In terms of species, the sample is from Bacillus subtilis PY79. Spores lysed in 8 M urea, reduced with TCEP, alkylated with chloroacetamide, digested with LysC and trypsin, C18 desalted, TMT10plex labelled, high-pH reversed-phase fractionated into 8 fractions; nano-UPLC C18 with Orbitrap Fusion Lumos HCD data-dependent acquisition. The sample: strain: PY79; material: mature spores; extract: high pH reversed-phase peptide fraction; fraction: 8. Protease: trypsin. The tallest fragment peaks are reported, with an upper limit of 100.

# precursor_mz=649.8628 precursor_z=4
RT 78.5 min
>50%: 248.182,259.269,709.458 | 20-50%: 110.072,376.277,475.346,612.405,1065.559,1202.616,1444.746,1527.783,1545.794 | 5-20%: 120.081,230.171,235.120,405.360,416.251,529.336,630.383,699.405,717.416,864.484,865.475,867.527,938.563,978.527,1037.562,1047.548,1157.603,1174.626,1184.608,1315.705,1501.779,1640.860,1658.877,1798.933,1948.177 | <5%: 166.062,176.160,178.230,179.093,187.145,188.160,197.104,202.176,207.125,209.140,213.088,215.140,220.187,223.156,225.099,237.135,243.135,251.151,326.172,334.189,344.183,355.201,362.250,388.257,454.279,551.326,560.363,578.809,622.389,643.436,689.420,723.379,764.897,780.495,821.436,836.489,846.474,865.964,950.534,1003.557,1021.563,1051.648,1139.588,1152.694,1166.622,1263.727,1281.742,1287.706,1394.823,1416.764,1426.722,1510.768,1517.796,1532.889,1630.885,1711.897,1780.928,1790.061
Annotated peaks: 376.277 is y1 +K(+229.16), 475.346 is y2 +V, 612.405 is y3 +H, 709.458 is y4 +P, 780.495 is y5 +A, 867.527 is y6 +S, 938.563 is y7 +A, 1051.648 is y8 +L, 1152.694 is y9 +T, 1281.742 is y10 +E, 1394.823 is y11 +L, 416.251 is b1 +(+229.16)-W, 529.336 is b2 +I, 630.383 is b3 +T, 717.416 is b4 +S, 864.484 is b5 +F, 978.527 is b6 +N, 1065.559 is b7 +S, 1202.616 is b8 +H, 1315.705 is b9 +L, 1444.746 is b10 +E, 1545.794 is b11 +T, 1658.877 is b12 +L, 1263.727 is y10-H2O, 699.405 is b4-H2O, 846.474 is b5-H2O, 1047.548 is b7-H2O, 1184.608 is b8-H2O, 1527.783 is b11-H2O, 1640.860 is b12-H2O, 821.436 is b12-NH3^2, 1711.897 is b13-H2O, 1798.933 is b14-H2O, 388.257 is a1, 689.420 is a4, 836.489 is a5, 950.534 is a6, 1037.562 is a7, 1174.626 is a8, 1287.706 is a9, 1517.796 is a11, 1630.885 is a12, 187.145 is int IT-CO, 197.104 is int SH-CO, 207.125 is int PH-CO, 209.140 is int HV-CO, 215.140 is int IT, 223.156 is int HL-CO, 225.099 is int SH, 235.120 is int PH, 237.135 is int HV, 243.135 is int LE, 251.151 is int HL, 326.172 is int LET-H2O, 334.189 is int PHV, 344.183 is int LET, 110.072 is Imm-H, 120.081 is Imm-F, 230.171 is whole tag
Proposed peptides:
  (+229.16)-WITSFNSHLETLASAPHVK(+229.16) (secure, 99%)
PTMs: a TMT 6/10/11-plex tag on the N-terminus and a TMT 6/10/11-plex tag on K19
Molecular formula: C114[13C]8H188N28[15N]2O32
Calculated monoisotopic mass: 2595.4215 Da
Precursor mass error: +0.2 ppm
Matched intensity: 70%
Cleavages seen: 18 of 18
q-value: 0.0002
Protein: Spore germination lipase LipC (lipC, P42969)
Measured neutral mass: 2595.422 Da
Order not shown by the fragments: none